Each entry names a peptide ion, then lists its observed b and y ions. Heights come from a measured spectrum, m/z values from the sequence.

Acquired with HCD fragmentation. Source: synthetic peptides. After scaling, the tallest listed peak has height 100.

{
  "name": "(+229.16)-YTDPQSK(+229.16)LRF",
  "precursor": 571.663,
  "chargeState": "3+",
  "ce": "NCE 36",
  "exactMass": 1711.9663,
  "peaks": [[393.234, 3, "b1"], [494.281, 3, "b2"], [552.840, 100, "y7^2"], [609.308, 73, "b3"], [639.858, 2, "b7^2"], [660.877, 2, "y9^2"], [696.400, 1, "b8^2"], [879.561, 1, "y5"], [1104.673, 1, "y7"]]
}

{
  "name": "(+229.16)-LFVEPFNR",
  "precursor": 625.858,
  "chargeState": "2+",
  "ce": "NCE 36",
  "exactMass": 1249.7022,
  "peaks": [[175.119, 45, "y1"], [289.162, 5, "y2"], [343.254, 42, "b1"], [490.323, 45, "b2"], [533.283, 94, "y4"], [589.391, 43, "b3"], [662.326, 8, "y5"], [718.434, 100, "b4"], [761.394, 15, "y6"], [815.486, 5, "b5"], [908.462, 60, "y7"], [962.555, 9, "b6"], [1076.598, 21, "b7"]]
}

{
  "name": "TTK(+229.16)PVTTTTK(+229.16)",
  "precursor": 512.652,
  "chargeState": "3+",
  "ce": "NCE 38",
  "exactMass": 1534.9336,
  "peaks": [[203.103, 16, "b2"], [239.165, 4, "y2^2"], [280.684, 4, "b3^2"], [329.210, 6, "b4^2"], [376.276, 50, "y1"], [378.744, 3, "b5^2"], [477.323, 75, "y2"], [479.792, 5, "b7^2"], [488.797, 5, "y7^2"], [560.361, 100, "b3"], [578.371, 75, "y3"], [667.426, 12, "y8^2"], [679.419, 65, "y4"], [756.482, 12, "b5"], [780.466, 88, "y5"], [857.529, 4, "b6"], [879.535, 11, "y6"], [976.588, 6, "y7"]]
}

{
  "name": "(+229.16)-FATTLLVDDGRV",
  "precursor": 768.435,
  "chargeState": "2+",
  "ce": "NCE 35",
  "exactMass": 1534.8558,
  "peaks": [[331.209, 100, "y3"], [377.239, 35, "b1"], [446.236, 60, "y4"], [448.276, 26, "b2"], [549.323, 19, "b3"], [561.263, 7, "y5"], [650.371, 26, "b4"], [660.331, 5, "y6"], [709.896, 15, "b11^2"], [763.455, 48, "b5"], [773.415, 6, "y7"], [876.539, 36, "b6"], [886.499, 6, "y8"], [975.608, 13, "b7"], [987.547, 7, "y9"], [1088.595, 13, "y10"], [1090.635, 26, "b8"], [1159.632, 20, "y11"], [1205.661, 31, "b9"], [1262.683, 4, "b10"]]
}

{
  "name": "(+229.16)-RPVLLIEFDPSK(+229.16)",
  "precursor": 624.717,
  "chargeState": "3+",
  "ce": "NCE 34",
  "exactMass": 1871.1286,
  "peaks": [[280.684, 36, "y3^2"], [338.197, 4, "y4^2"], [348.242, 4, "b4^2"], [376.276, 11, "y1"], [386.271, 3, "b1"], [404.784, 19, "b5^2"], [461.326, 19, "b6^2"], [463.308, 16, "y2"], [525.847, 54, "b7^2"], [560.361, 100, "y3"], [599.381, 14, "b8^2"], [656.895, 98, "b9^2"], [675.387, 15, "y4"], [695.477, 3, "b4"], [808.561, 7, "b5"], [822.456, 9, "y5"], [921.645, 4, "b6"], [951.498, 5, "y6"], [1050.687, 6, "b7"], [1064.583, 1, "y7"], [1197.756, 1, "b8"], [1312.783, 4, "b9"]]
}

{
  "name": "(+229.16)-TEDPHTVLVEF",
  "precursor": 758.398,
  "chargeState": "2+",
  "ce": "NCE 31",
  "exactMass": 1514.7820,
  "peaks": [[166.086, 2, "y1"], [331.218, 1, "b1"], [405.203, 14, "b5^2"], [455.727, 31, "b6^2"], [460.260, 2, "b2"], [505.261, 21, "b7^2"], [561.803, 24, "b8^2"], [575.287, 100, "b3"], [611.337, 5, "b9^2"], [672.340, 5, "b4"], [675.859, 5, "b10^2"], [809.399, 5, "b5"], [910.447, 3, "b6"], [941.509, 3, "y8"], [1009.515, 2, "b7"], [1122.599, 2, "b8"]]
}

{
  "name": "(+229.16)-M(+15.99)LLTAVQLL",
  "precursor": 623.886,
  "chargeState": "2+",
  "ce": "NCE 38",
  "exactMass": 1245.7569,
  "peaks": [[132.102, 10, "y1"], [245.186, 20, "y2"], [373.245, 1, "y3"], [377.206, 8, "b1"], [490.290, 13, "b2"], [603.374, 22, "b3"], [704.421, 36, "b4"], [775.459, 100, "b5"], [874.527, 41, "b6"], [1002.586, 16, "b7"]]
}

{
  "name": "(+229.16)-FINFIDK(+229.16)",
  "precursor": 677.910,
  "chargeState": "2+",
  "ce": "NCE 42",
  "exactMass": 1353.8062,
  "peaks": [[376.276, 87, "y1"], [377.239, 100, "b1"], [490.323, 34, "b2"], [491.303, 35, "y2"], [604.366, 64, "b3"], [751.434, 43, "b4"], [864.518, 9, "b5"], [865.498, 24, "y5"], [978.582, 12, "y6"], [979.545, 20, "b6"]]
}

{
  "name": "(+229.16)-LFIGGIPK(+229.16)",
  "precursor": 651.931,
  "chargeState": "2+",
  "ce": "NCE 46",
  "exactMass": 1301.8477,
  "peaks": [[343.254, 64, "b1"], [376.276, 17, "y1"], [473.328, 100, "y2"], [490.323, 46, "b2"], [586.413, 3, "y3"], [603.407, 11, "b3"], [660.428, 17, "b4"], [700.456, 9, "y5"], [717.450, 37, "b5"], [813.540, 3, "y6"], [830.534, 5, "b6"], [960.608, 2, "y7"]]
}

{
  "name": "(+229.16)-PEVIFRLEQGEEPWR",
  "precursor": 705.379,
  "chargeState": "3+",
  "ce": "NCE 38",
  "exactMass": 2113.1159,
  "peaks": [[175.119, 87, "y1"], [361.198, 8, "y2"], [456.266, 32, "b2"], [458.251, 100, "y3"], [486.297, 23, "b6^2"], [542.839, 6, "b7^2"], [555.334, 43, "b3"], [587.294, 36, "y4"], [607.361, 25, "b8^2"], [668.418, 55, "b4"], [671.390, 17, "b9^2"], [699.901, 9, "b10^2"], [764.422, 53, "b11^2"], [773.358, 23, "y6"], [780.402, 6, "y12^2"], [828.943, 89, "b12^2"], [829.936, 55, "y13^2"], [877.470, 17, "b13^2"], [894.457, 8, "y14^2"], [901.416, 25, "y7"], [970.509, 23, "b14^2"], [1030.459, 15, "y8"], [1143.543, 15, "y9"]]
}

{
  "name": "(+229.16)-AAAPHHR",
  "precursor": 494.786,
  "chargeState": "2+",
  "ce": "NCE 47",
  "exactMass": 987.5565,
  "peaks": [[175.119, 65, "y1"], [301.207, 31, "b1"], [312.178, 16, "y2"], [372.244, 73, "b2"], [443.282, 100, "b3"], [449.237, 4, "y3"], [540.334, 11, "b4"], [546.290, 10, "y4"], [617.327, 4, "y5"], [677.393, 15, "b5"], [688.364, 5, "y6"]]
}

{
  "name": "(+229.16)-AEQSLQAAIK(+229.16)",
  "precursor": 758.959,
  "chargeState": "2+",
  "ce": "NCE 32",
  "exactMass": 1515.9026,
  "peaks": [[301.207, 37, "b1"], [376.276, 100, "y1"], [430.250, 50, "b2"], [489.360, 40, "y2"], [558.308, 37, "b3"], [560.397, 41, "y3"], [631.434, 44, "y4"], [645.341, 42, "b4"], [758.425, 35, "b5"], [872.577, 17, "y6"], [886.483, 45, "b6"], [957.520, 37, "b7"], [959.609, 19, "y7"], [1028.557, 41, "b8"], [1087.667, 13, "y8"], [1141.641, 22, "b9"], [1216.710, 11, "y9"]]
}

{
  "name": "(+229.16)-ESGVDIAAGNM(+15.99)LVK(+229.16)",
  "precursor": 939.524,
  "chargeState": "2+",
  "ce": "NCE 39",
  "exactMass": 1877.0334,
  "peaks": [[359.213, 32, "b1"], [376.276, 66, "y1"], [446.245, 15, "b2"], [475.344, 24, "y2"], [503.266, 21, "b3"], [588.428, 14, "y3"], [602.335, 17, "b4"], [717.362, 100, "b5"], [830.446, 23, "b6"], [901.483, 25, "b7"], [906.528, 2, "y6"], [972.520, 11, "b8"], [977.565, 1, "y7"], [1029.541, 6, "b9"], [1048.602, 1, "y8"], [1143.584, 8, "b10"], [1161.686, 1, "y9"]]
}

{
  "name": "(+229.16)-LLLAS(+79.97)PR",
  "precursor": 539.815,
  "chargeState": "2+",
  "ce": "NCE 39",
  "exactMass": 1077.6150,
  "peaks": [[175.119, 35, "y1"], [272.172, 100, "y2"], [343.254, 35, "b1"], [456.338, 38, "b2"], [569.422, 37, "b3"], [640.460, 11, "b4"]]
}